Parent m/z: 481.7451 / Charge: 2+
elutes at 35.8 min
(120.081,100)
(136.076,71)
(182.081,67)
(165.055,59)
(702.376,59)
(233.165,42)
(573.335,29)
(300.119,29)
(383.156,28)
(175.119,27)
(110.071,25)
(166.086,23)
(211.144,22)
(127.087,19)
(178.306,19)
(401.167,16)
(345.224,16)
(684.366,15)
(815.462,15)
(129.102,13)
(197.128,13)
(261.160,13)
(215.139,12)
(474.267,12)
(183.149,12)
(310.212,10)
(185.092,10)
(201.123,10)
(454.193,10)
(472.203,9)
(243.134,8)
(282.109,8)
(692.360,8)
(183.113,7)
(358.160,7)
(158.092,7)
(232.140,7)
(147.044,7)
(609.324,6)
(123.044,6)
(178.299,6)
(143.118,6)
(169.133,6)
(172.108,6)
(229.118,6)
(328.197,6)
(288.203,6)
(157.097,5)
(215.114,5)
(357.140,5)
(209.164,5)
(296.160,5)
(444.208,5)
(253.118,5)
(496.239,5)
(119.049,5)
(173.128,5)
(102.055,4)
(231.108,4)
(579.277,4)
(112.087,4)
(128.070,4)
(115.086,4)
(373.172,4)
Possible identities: {"LPVPSDTAY": 0.80}
Peak assignments:
- 136.08: imm Y
- 182.08: y1
- 300.12: internal PSD
- 211.14: b2
- 401.17: internal PSDT
- 183.15: a2
- 310.21: b3
- 472.20: internal PSDTA
- 282.11: internal PSD-H2O
- 692.36: b7-H2O
- 609.32: b6
- 253.12: y2
- 496.24: internal PVPSD

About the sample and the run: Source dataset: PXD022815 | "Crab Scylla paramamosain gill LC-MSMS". Material from Scylla paramamosain was analysed. The protein sample was treated with trypsin for digestion. Measured on Orbitrap Fusion Lumos (HCD).